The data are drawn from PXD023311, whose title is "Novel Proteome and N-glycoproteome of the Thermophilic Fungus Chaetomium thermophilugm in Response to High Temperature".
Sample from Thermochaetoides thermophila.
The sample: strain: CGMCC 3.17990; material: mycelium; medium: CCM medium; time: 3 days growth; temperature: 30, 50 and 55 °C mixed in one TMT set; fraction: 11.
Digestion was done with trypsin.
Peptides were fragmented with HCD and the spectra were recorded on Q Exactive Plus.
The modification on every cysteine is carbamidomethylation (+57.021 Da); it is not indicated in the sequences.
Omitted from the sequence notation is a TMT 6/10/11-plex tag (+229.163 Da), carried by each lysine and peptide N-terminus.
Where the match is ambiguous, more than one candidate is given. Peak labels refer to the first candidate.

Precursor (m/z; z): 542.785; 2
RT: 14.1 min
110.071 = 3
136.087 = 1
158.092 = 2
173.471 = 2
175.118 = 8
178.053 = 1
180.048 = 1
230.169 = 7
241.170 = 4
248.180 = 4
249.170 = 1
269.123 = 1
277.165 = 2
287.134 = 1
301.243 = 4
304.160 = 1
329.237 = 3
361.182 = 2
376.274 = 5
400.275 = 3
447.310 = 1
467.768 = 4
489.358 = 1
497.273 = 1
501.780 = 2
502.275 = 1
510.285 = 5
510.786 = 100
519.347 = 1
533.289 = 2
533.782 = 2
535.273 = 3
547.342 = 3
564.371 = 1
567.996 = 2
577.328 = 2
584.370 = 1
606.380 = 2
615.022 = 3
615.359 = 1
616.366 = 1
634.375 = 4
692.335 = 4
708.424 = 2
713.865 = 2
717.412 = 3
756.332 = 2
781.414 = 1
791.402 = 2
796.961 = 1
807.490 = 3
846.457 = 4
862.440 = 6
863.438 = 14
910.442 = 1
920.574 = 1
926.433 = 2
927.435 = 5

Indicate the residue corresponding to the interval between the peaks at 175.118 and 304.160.
That is a gap of 129.042, so it matches glutamate (E) (residue mass 129.043).

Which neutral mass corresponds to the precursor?
Computed: 1083.555 Da. Method: (m/z − 1.00728) × 2.

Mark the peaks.
175.118	y1
304.160	y2
756.332	y6
329.237	b1
400.275	b2
547.342	b3
634.375	b4
781.414	b5
158.092	y1-NH3
287.134	y2-NH3
692.335	y6-CH4SO
616.366	b4-H2O
717.412	b5-CH4SO
846.457	b6-CH4SO
301.243	a1
519.347	a3
606.380	a4
510.786	parent-CH4SO^2+
533.782	parent-H2O^2+
230.169	tag ion

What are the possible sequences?
VAFSM[Oxidation]ER
Match probability: 0.99

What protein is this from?
cellulase (CTHT_0055880, G0SC45, Chaetomium thermophilum), residues 138 to 144.